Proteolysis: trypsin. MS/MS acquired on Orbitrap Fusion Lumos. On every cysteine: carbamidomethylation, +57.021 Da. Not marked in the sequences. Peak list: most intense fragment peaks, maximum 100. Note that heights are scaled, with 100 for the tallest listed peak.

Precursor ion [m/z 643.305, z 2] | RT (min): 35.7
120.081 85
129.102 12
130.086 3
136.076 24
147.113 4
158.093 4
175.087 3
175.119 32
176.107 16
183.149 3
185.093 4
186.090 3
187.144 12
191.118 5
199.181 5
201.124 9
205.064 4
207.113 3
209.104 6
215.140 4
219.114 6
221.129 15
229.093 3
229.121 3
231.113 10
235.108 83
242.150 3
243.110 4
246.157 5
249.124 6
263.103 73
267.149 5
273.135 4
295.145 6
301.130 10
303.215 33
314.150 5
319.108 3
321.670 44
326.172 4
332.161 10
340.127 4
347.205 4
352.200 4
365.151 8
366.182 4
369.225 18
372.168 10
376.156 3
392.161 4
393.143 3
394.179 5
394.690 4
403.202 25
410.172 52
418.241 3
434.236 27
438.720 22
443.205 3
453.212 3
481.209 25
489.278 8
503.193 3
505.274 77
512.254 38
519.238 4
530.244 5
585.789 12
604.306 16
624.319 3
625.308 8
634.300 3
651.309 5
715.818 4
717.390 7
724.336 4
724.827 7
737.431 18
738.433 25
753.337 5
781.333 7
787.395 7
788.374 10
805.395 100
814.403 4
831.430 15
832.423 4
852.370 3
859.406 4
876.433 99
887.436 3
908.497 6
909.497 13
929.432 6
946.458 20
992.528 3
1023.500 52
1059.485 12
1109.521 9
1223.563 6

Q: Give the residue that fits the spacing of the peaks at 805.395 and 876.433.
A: The difference is 71.038, which corresponds to alanine (A), residue mass 71.037.

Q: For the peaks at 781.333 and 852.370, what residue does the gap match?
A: The observed gap, 71.037, agrees with the residue mass of alanine (A), 71.037.

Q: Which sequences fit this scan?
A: N[+0.9840]FFAYHASTAR
Probability correct: 0.99

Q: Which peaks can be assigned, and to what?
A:
Imm-F 120.081
Imm-Y 136.076
y_1-NH3 158.093
y_1 175.119
internal FA-CO 191.118
internal HA 209.104
internal FA 219.114
a_2 235.108
y_2 246.157
b_2 263.103
internal FF-CO 267.149
internal YH-CO 273.135
internal FF 295.145
internal YH 301.130
y_6++ 321.670
y_3 347.205
internal FFA 366.182
internal AYH 372.168
b_3-H2O 392.161
b_3-NH3 393.143
y_7-NH3++ 394.690
y_7++ 403.202
b_3 410.172
y_4 434.236
y_8++ 438.720
internal AYHA 443.205
a_4 453.212
b_4 481.209
y_5 505.274
y_9++ 512.254
internal FAYH 519.238
y_10++ 585.789
y_6-H2O 624.319
y_6-NH3 625.308
precursor-H2O++ 634.300
a_6 753.337
b_6 781.333
y_7-NH3 788.374
y_7 805.395
b_7 852.370
y_8-NH3 859.406
y_8 876.433
y_9 1023.500

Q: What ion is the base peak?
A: The peak at m/z 805.395 is y_7: the last 7 residues (YHASTAR), charge 1+.

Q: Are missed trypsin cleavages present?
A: The peptide contains none.

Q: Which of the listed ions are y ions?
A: y1, y2, y3, y4, y5, y6, y7, y8, y9 and y10.